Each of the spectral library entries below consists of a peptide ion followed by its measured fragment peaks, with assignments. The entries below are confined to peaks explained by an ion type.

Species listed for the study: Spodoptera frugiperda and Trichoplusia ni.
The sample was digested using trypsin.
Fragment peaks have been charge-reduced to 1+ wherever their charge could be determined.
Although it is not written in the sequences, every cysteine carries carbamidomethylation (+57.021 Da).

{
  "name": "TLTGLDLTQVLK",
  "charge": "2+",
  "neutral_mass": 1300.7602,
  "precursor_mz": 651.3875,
  "Mz": [129.102,147.113,159.077,187.144,215.139,260.198,316.189,329.181,355.199,359.266,387.189,588.377,591.860,601.312,701.459,816.483,929.574,986.589,1087.635],
  "abundance": [2.3,3.9,2.9,95.2,36.5,4.4,3.1,4.5,3.5,3.3,4.0,12.7,3.9,2.6,13.4,43.8,14.3,47.5,100.0],
  "annotation": ["y1-H2O+","y1+","internal TG","a2+","b2+","y2+","b3+","internal TQV","b4-H2O+","y3+","internal TGLD","y5+","y11-H2O++","b6+","y6+","y7+","y8+","y9+","y10+"]
}
Conf.: very strong, 99%

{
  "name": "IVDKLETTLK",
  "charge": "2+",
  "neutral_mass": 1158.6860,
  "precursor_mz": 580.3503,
  "Mz": [129.102,147.113,185.165,213.160,357.217,361.248,416.761,474.279,523.810,591.337,704.419,832.517,947.540,1046.604],
  "abundance": [22.1,8.1,42.7,9.5,7.2,6.2,6.4,8.7,5.6,9.0,19.9,9.7,100.0,22.5],
  "annotation": ["y1-H2O+","y1+","a2+","b2+","internal DKL","y3+","y7++","y8++","y9++","y5+","y6+","y7+","y8+","y9+"]
}
Conf.: very strong, 99%

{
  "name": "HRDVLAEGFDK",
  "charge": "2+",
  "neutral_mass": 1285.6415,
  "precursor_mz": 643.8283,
  "Mz": [120.082,129.102,130.086,147.113,262.142,466.230,570.779,635.313,692.391,821.429,878.457,1140.544,1286.650],
  "abundance": [1.8,1.8,2.0,6.0,8.0,5.6,2.5,3.8,1.9,7.9,3.2,9.1,100.0],
  "annotation": ["imm. F","y1-H2O+","y1-NH3+","y1+","y2+","y4+","b10++","p-NH3++","b6+","b7+","b8+","b10+","p+"]
}
Conf.: very strong, 99%